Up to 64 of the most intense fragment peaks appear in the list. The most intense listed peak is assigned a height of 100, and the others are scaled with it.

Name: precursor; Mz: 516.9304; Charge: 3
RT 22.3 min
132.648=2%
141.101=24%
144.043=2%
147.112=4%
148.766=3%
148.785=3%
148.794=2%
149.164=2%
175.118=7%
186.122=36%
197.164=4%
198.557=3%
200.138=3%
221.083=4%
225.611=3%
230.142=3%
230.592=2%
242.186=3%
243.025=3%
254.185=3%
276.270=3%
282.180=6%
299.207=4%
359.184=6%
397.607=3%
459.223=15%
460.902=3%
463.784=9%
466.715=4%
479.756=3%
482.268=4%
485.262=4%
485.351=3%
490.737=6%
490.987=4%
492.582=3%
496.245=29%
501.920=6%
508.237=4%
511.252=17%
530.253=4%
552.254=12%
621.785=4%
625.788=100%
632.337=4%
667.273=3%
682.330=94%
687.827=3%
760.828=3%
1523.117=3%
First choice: K[+57.0215]LFADAEEEQRR [toss-up, 45%]; alternatively [+57.0215]-KLFADAEEEQRR [toss-up, 40%]
Protein match: Vesicle-fusing ATPase (NSF, P46459) | Protein positions: 304-315 | Protein's organism: Homo sapiens
Identified fragments (top candidate):
| m/z | ion |
|---|---|
| 141.10 | b2-H2O++ |
| 175.12 | y1 |
| 230.14 | y3++ |
| 282.18 | b2-NH3 |
| 299.21 | b2 |
| 359.18 | y5++ |
| 459.22 | y7++ |
| 511.25 | precursor-NH3+++ |
| 552.25 | y9++ |
| 625.79 | y10++ |
| 632.34 | b5 |
| 682.33 | y11++ |
| 687.83 | b11++ |

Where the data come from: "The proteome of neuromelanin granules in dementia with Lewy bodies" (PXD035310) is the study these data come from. Material from Homo sapiens was analysed. Proteolytic enzyme: trypsin. The peptide ions were fragmented by HCD; the mass spectrometer was Orbitrap Fusion Lumos.